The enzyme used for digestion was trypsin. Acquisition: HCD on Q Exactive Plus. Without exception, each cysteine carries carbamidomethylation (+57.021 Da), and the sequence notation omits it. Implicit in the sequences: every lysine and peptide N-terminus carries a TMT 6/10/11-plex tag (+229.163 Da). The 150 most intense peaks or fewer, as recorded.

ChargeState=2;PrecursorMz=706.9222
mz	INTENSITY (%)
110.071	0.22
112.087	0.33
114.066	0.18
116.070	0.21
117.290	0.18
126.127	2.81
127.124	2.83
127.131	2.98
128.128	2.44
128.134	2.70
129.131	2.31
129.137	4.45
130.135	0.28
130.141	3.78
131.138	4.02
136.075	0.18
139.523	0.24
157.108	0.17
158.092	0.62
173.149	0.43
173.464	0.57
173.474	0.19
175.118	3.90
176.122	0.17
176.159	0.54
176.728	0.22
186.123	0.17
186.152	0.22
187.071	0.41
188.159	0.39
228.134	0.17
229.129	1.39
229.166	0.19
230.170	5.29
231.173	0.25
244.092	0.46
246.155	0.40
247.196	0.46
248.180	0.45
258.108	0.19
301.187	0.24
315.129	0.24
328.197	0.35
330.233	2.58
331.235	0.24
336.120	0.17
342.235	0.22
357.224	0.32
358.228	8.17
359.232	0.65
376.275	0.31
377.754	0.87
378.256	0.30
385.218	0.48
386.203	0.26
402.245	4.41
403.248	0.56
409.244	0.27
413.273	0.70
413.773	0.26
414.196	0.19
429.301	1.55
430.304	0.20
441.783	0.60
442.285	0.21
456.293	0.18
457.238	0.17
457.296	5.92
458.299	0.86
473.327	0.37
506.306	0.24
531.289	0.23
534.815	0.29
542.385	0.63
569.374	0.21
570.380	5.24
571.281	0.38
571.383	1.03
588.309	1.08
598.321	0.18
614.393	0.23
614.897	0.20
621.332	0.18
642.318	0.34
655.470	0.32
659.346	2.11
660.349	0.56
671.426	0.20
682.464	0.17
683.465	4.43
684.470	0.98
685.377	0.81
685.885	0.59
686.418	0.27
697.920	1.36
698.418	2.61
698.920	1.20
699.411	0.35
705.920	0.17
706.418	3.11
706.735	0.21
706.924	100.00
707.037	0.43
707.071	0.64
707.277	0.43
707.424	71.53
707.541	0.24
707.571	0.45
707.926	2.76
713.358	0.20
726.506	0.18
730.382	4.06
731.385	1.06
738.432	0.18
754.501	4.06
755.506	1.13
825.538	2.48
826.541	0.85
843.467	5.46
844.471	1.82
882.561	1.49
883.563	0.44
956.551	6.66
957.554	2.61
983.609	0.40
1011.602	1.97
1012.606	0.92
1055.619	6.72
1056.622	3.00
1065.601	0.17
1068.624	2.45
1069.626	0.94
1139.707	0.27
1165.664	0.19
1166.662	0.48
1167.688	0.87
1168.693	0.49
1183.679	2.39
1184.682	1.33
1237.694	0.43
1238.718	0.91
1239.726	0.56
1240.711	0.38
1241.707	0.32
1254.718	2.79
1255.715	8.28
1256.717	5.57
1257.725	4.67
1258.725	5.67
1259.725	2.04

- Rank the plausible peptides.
  - QVILAAGEGVAR, 99%

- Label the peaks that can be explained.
  precursor^2+	706.924
b_1	358.228
y_11	1055.619
y_10	956.551
b_2	457.296
y_9	843.467
whole tag	230.170
b_3	570.380
tag reporter	129.137
b_4	683.465
y_4	402.245
y_8	730.382
b_5	754.501
tag reporter	131.138
y_1	175.118
tag reporter	130.141
y_11 13C	1056.622
tag reporter	127.131
tag reporter	127.124
tag reporter	126.127
tag reporter	128.134
y_10 13C	957.554
a_1	330.233
b_6	825.538
b_9	1068.624
tag reporter	128.128
tag reporter	129.131
y_7	659.346
b_8	1011.602
y_9 13C	844.471
a_2	429.301
b_7	882.561
y_2-NH3	229.129
precursor-H2O^2+	697.920
b_5 13C	755.506
y_6	588.309
y_8 13C	731.385
b_3 13C	571.383
b_4 13C	684.470
b_9 13C	1069.626
b_8 13C	1012.606
b_11	1238.718
b_10	1167.688
b_2 13C	458.299
b_6 13C	826.541
b_1 13C	359.232
a_3	542.385
y_1-NH3	158.092
y_4 13C	403.248
y_7 13C	660.349
b_11 13C	1239.726
b_10 13C	1168.693
y_4-NH3	385.218
int(GEG)	244.092
b_7 13C	883.563
int(GE)	187.071
y_2	246.155
a_8	983.609
y_6-NH3	571.281
y_3-NH3	328.197
y_7-NH3	642.318
immonium R-NH3	112.087
a_4	655.470
tag reporter	130.135
whole tag 13C	231.173
int(AGEG)	315.129
a_1 13C	331.235
y_5	531.289
y_8-NH3	713.358
a_2 13C	430.304
int(AGE)	258.108
a_5	726.506
y_1-H2O	157.108
y_1 13C	176.122
int(GVA)	228.134

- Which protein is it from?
  Ornithine carbamoyltransferase, mitochondrial (CTHT_0008700, G0S045, Chaetomium thermophilum), residues 239 to 250.

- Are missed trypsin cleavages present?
  No missed sites.

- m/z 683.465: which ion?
  The peak at m/z 683.465 belongs to b_4, i.e. the first 4 residues (QVIL), charge 1+.